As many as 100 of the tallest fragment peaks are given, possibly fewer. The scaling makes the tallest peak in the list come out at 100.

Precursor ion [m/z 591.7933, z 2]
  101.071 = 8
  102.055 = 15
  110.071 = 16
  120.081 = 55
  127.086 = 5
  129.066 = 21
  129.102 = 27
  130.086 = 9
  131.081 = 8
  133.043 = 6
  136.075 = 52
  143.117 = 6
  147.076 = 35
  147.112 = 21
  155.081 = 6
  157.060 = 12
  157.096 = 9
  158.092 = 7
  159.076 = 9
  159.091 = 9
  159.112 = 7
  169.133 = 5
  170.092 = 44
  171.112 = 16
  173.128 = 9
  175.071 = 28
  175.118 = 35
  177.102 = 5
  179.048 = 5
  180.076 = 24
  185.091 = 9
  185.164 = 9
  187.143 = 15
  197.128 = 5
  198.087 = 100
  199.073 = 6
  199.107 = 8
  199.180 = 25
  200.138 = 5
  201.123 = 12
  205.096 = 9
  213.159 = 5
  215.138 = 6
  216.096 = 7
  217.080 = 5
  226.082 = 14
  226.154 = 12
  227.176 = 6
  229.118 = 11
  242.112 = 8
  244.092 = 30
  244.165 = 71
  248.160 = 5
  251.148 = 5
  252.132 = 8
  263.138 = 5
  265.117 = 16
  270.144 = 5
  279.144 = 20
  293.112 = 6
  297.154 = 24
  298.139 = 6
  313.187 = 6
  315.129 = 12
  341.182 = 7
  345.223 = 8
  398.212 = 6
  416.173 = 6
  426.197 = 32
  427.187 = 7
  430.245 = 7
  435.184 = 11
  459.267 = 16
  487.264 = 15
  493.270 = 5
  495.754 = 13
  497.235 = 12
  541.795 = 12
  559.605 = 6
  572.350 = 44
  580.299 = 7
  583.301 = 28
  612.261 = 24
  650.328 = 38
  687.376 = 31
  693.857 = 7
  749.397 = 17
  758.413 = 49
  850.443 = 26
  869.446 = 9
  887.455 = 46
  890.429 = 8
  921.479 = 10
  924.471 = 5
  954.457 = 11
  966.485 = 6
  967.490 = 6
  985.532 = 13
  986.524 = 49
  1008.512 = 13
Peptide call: SSSATVYGWPK
How sure: 0.99
Alternative assignments: none found
Modifications: none
Theoretical neutral mass: 1181.5717 Da
Matched intensity: 28%
Bond coverage: 9 of 10
Observed mass: 1181.572 Da
Peptide ends: one end was not made by the enzyme
Order not shown by the fragments: none
Ions assigned: 129.102 (y1-H2O); 130.086 (y1-NH3); 136.075 (imm. Y); 147.076 (a2); 147.112 (y1); 157.060 (b2-H2O); 159.091 (imm. W); 175.071 (b2); 226.154 (y2-H2O); 244.092 (b3-H2O); 244.165 (y2); 315.129 (b4-H2O); 416.173 (b5-H2O); 430.245 (y3); 487.264 (y4); 495.754 (y9-H2O++); 650.328 (y5); 749.397 (y6); 850.443 (y7); 921.479 (y8); 1008.512 (y9)

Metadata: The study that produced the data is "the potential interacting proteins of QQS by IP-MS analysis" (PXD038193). In terms of species, the sample is from Arabidopsis thaliana. Proteins were subjected to digestion with trypsin. Fragmentation: HCD; instrument: LTQ.